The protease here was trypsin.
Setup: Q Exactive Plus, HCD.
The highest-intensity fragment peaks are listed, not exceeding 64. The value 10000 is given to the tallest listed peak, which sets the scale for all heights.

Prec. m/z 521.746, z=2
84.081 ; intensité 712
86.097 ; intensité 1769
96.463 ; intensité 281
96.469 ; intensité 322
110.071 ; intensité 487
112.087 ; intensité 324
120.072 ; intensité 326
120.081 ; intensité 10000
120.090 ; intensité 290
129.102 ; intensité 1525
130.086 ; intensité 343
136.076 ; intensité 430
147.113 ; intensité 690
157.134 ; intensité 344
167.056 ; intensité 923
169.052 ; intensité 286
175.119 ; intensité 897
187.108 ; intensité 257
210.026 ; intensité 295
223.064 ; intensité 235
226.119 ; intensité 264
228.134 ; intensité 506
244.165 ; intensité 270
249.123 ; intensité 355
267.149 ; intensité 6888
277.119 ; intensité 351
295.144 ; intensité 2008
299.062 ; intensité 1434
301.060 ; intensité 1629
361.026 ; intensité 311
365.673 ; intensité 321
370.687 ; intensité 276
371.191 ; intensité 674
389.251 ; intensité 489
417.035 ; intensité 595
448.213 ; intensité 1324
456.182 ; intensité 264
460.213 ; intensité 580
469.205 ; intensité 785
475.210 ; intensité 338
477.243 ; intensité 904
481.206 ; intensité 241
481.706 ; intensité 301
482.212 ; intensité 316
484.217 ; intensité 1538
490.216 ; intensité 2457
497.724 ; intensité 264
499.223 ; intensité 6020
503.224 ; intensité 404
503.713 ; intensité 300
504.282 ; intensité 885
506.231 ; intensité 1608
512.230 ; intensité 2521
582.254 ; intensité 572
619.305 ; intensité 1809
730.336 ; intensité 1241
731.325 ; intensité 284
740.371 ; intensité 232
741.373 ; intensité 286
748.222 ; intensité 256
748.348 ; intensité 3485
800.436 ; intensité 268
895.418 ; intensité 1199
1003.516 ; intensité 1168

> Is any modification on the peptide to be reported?
Yes. The peptide carries the following: deamidation on N4.

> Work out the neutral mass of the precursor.
With 1.00728 as the proton mass, (m/z − 1.00728) × 2 = 1041.477 Da.

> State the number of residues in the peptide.
Its length is 8 residues.

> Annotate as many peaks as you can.
147.113 is y1 +K, 389.251 is y3 +NK, 504.282 is y4 +D, 619.305 is y5 +N[Deamidated], 748.348 is y6 +E, 895.418 is y7 +F, 448.213 is y7^2, 295.144 is b2 +FF, 129.102 is y1-H2O, 130.086 is y1-NH3, 730.336 is y6-H2O, 731.325 is y6-NH3, 365.673 is y6-H2O^2, 267.149 is a2, 249.123 is int. FE-CO, 277.119 is int. FE, 84.081 is imm(K-NH3), 120.081 is imm(F)

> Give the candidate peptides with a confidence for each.
FFEN[Deamidated]DNKK
Est. probability: 0.99

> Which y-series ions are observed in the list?
y1, y3, y4, y5, y6 and y7.

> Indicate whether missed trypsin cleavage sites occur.
The number of missed sites is 1: after K7.

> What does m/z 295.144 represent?
m/z 295.144 is due to b2, that is, the first 2 residues (FF), charge 1+.

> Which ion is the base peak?
Peak m/z 120.081 -> imm(F): the immonium ion of phenylalanine.